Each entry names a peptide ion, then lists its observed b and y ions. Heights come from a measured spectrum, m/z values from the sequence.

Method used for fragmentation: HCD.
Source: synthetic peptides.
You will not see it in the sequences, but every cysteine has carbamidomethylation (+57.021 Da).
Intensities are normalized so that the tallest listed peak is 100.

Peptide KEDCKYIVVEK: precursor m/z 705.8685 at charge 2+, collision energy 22
147.11 = 18 (y1)
258.14 = 18 (b2)
276.16 = 32 (y2)
373.17 = 22 (b3)
375.22 = 24 (y3)
474.29 = 11 (y4)
518.76 = 5 (b8++)
568.29 = 7 (b9++)
577.30 = 9 (y9++)
587.38 = 6 (y5)
632.82 = 48 (b10++)
641.82 = 100 (y10++)
661.30 = 11 (b5)
750.44 = 11 (y6)
937.44 = 11 (b7)
1036.51 = 19 (b8)
1038.57 = 23 (y8)
1135.58 = 33 (b9)
1153.59 = 22 (y9)
1264.62 = 16 (b10)
1282.63 = 19 (y10)

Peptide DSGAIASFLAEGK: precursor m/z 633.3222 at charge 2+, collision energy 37
147.11 = 6 (y1)
203.07 = 14 (b2)
204.13 = 38 (y2)
260.09 = 100 (b3)
331.12 = 86 (b4)
333.18 = 30 (y3)
404.21 = 54 (y4)
444.21 = 5 (b5)
515.25 = 1 (b6)
517.30 = 26 (y5)
664.37 = 16 (y6)
751.40 = 36 (y7)
822.44 = 62 (y8)
935.52 = 22 (y9)
1006.56 = 2 (y10)
1063.58 = 4 (y11)

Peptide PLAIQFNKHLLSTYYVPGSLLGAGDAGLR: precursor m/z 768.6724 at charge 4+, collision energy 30
175.12 = 3 (y1)
211.14 = 8 (b2)
282.18 = 15 (b3)
345.22 = 3 (y3)
395.27 = 6 (b4)
415.23 = 3 (y9++)
416.26 = 22 (y4)
523.32 = 2 (b5)
531.29 = 5 (y5)
588.31 = 25 (y6)
592.33 = 14 (y13++)
638.38 = 2 (b11++)
659.35 = 21 (y7)
670.39 = 2 (b6)
681.90 = 2 (b12++)
716.37 = 100 (y8)
732.42 = 5 (b13++)
813.95 = 15 (b14++)
829.45 = 29 (y9)
895.49 = 28 (b15++)
945.02 = 56 (b16++)
1065.57 = 7 (b19++)
1122.11 = 2 (b20++)
1183.64 = 12 (y13)

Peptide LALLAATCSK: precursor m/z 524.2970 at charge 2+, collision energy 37
147.11 = 88 (y1)
185.13 = 95 (b2)
234.14 = 25 (y2)
298.21 = 62 (b3)
394.18 = 41 (y3)
495.22 = 32 (y4)
566.26 = 36 (y5)
637.30 = 100 (y6)
750.38 = 42 (y7)
863.47 = 24 (y8)
934.50 = 12 (y9)

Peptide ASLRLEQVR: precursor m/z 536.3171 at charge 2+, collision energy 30
159.08 = 15 (b2)
175.12 = 100 (y1)
274.19 = 11 (y2)
399.73 = 16 (b7++)
402.25 = 37 (y3)
428.26 = 16 (b4)
457.28 = 22 (y7++)
531.29 = 31 (y4)
644.37 = 62 (y5)
670.39 = 49 (b6)
798.45 = 55 (b7)
897.52 = 62 (b8)

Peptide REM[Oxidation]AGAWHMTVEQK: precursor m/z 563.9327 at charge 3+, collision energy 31
147.11 = 38 (y1)
275.17 = 30 (y2)
281.13 = 3 (b5++)
286.15 = 3 (b2)
404.21 = 12 (y3)
409.68 = 3 (b7++)
433.19 = 3 (b3)
436.72 = 50 (y7++)
478.21 = 100 (b8++)
503.28 = 12 (y4)
543.73 = 41 (b9++)
561.24 = 9 (b5)
594.26 = 76 (b10++)
604.33 = 53 (y5)
632.28 = 49 (b6)
643.79 = 29 (b11++)
708.31 = 88 (b12++)
735.37 = 86 (y6)
772.34 = 21 (b13++)
818.36 = 85 (b7)
872.43 = 24 (y7)
955.42 = 11 (b8)

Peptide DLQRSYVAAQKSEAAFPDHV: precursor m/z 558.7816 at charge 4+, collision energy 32
118.09 = 8 (y1)
229.12 = 14 (b2)
234.12 = 17 (y4++)
255.15 = 44 (y2)
300.66 = 4 (b5++)
307.65 = 9 (y5++)
357.18 = 2 (b3)
370.17 = 10 (y3)
382.19 = 8 (b6++)
431.72 = 6 (b7++)
467.22 = 100 (y4)
502.76 = 2 (b9++)
513.28 = 9 (b4)
550.77 = 9 (y10++)
600.31 = 21 (b5)
614.29 = 26 (y5)
614.80 = 5 (y11++)
625.98 = 3 (y17+++)
650.32 = 19 (y12++)
668.67 = 16 (y18+++)
674.35 = 3 (b12++)
685.33 = 10 (y6)
685.84 = 46 (y13++)
706.36 = 2 (y19+++)
735.37 = 22 (y14++)
738.88 = 7 (b13++)
756.37 = 9 (y7)
763.37 = 56 (b6)
774.39 = 6 (b14++)
809.91 = 4 (b15++)
862.44 = 19 (b7)
885.41 = 4 (y8)
933.48 = 9 (b8)
972.44 = 13 (y9)
1004.52 = 7 (b9)
1100.54 = 6 (y10)
1132.57 = 9 (b10)

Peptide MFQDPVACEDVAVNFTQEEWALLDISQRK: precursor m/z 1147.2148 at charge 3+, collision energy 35
147.11 = 8 (y1)
279.12 = 35 (b2)
303.21 = 10 (y2)
407.17 = 12 (b3)
431.27 = 8 (y3)
518.30 = 42 (y4)
522.20 = 22 (b4)
631.39 = 100 (y5)
718.32 = 8 (b6)
746.42 = 47 (y6)
789.36 = 9 (b7)
859.50 = 43 (y7)
972.58 = 43 (y8)
1043.62 = 44 (y9)
1229.70 = 32 (y10)
1358.74 = 12 (y11)
1487.79 = 16 (y12)
1716.89 = 9 (y14)
1978.00 = 9 (y16)

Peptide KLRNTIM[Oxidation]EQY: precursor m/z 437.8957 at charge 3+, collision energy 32
104.05 = 11 (M immonium)
182.08 = 100 (y1)
307.19 = 38 (b5++)
363.73 = 91 (b6++)
398.29 = 6 (b3)
437.25 = 64 (b7++)
501.77 = 37 (b8++)
512.33 = 8 (b4)
565.80 = 9 (b9++)
613.38 = 52 (b5)
726.46 = 67 (b6)
873.50 = 10 (b7)
1002.54 = 6 (b8)

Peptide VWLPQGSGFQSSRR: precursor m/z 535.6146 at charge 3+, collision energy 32
175.12 = 2 (y1)
286.15 = 30 (b2)
399.24 = 2 (b3)
462.74 = 1 (y8++)
491.25 = 4 (y9++)
505.28 = 1 (y4)
555.28 = 6 (y10++)
603.80 = 100 (y11++)
660.34 = 40 (y12++)
753.38 = 8 (y13++)
981.49 = 1 (y9)

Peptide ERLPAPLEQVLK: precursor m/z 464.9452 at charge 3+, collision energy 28
147.11 = 5 (y1)
200.12 = 1 (b3++)
244.17 = 1 (y4++)
248.65 = 9 (b4++)
260.20 = 4 (y2)
284.17 = 3 (b5++)
286.15 = 2 (b2)
308.69 = 1 (y5++)
332.69 = 12 (b6++)
359.27 = 3 (y3)
365.23 = 1 (y6++)
389.23 = 2 (b7++)
399.24 = 36 (b3)
413.76 = 81 (y7++)
453.76 = 1 (b8++)
487.32 = 6 (y4)
496.29 = 1 (b4)
497.80 = 1 (y9++)
517.79 = 1 (b9++)
567.32 = 100 (b10++)
567.32 = 100 (b5)
616.37 = 32 (y5)
632.39 = 1 (y11++)
664.38 = 1 (b6)
729.45 = 24 (y6)
777.46 = 3 (b7)
826.50 = 32 (y7)
897.54 = 1 (y8)
906.50 = 1 (b8)
1034.56 = 1 (b9)
1133.63 = 1 (b10)

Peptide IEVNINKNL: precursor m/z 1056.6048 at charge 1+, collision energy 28
374.24 = 33 (y3)
456.25 = 100 (b4)
488.28 = 89 (y4)
569.33 = 70 (b5)
601.37 = 20 (y5)
683.37 = 40 (b6)
715.41 = 41 (y6)
811.47 = 32 (b7)
814.48 = 32 (y7)
925.51 = 80 (b8)

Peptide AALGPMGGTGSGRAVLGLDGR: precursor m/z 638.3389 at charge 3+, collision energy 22
143.08 = 11 (b2)
175.12 = 2 (y1)
232.14 = 10 (y2)
256.17 = 19 (b3)
313.19 = 30 (b4)
517.27 = 4 (y5)
541.28 = 6 (b6)
557.28 = 2 (b13++)
579.32 = 6 (y12++)
592.80 = 2 (b14++)
598.30 = 4 (b7)
629.85 = 14 (y13++)
642.33 = 5 (b15++)
658.36 = 15 (y14++)
686.87 = 34 (y15++)
698.87 = 3 (b16++)
752.39 = 9 (y16++)
800.91 = 100 (y17++)
829.43 = 98 (y18++)
841.44 = 3 (b19++)
885.97 = 19 (y19++)
900.42 = 2 (b11)

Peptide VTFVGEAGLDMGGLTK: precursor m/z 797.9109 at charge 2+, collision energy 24
147.11 = 2 (y1)
201.12 = 10 (b2)
248.16 = 5 (y2)
348.19 = 25 (b3)
361.24 = 1 (y3)
418.27 = 3 (y4)
447.26 = 19 (b4)
475.29 = 7 (y5)
504.28 = 4 (b5)
606.33 = 11 (y6)
624.32 = 11 (y13++)
633.32 = 10 (b6)
697.85 = 29 (y14++)
704.36 = 10 (b7)
721.35 = 15 (y7)
748.38 = 3 (y15++)
761.38 = 4 (b8)
834.44 = 10 (y8)
874.47 = 2 (b9)
891.46 = 64 (y9)
962.50 = 44 (y10)
989.49 = 3 (b10)
1091.54 = 18 (y11)
1120.53 = 1 (b11)
1148.56 = 100 (y12)
1177.56 = 1 (b12)
1247.63 = 24 (y13)
1347.66 = 1 (b14)
1394.70 = 8 (y14)